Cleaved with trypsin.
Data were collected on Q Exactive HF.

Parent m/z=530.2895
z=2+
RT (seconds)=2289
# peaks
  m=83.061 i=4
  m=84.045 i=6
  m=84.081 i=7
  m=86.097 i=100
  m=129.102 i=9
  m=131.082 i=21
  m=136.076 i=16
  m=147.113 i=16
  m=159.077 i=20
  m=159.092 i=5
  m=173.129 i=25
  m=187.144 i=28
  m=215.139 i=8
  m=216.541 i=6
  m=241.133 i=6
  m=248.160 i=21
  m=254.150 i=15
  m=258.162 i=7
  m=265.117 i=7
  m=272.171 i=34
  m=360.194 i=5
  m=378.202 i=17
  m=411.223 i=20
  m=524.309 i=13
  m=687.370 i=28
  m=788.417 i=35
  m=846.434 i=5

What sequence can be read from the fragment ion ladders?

The 2+ precursor ion, m/z 530.2895, has neutral mass 1058.564 Da.

The y series goes from the C-terminus, and its starting value is water plus a proton (19.018):
y1 147.113: +128.095 = K
y2 248.160: +101.047 = T
y3 411.223: +163.063 = Y
y4 524.309: +113.086 = L/I
y5 687.370: +163.061 = Y
y6 788.417: +101.047 = T
Remaining mass between the last y ion and MH+: 271.15 = a gap of unknown composition

Partial sequence: [271.15 Da]TYLYTK. I and L are not distinguished.

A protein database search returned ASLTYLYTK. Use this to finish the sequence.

271.15 = ASL (calculated 271.153)
The whole peptide comes to 1058.565 Da, against 1058.564 measured.

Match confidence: confident, 99%
Fragment ions: 84.081 = K-NH3 immonium, 86.097 = L/I immonium, 129.102 = y1-H2O, 131.082 = a2, 136.076 = Y immonium, 147.113 = y1, 159.077 = b2, 187.144 = int LT-CO, 215.139 = int LT, 248.160 = y2, 254.150 = b3-H2O, 265.117 = int TY, 378.202 = int LTY, 411.223 = y3, 524.309 = y4, 687.370 = y5, 788.417 = y6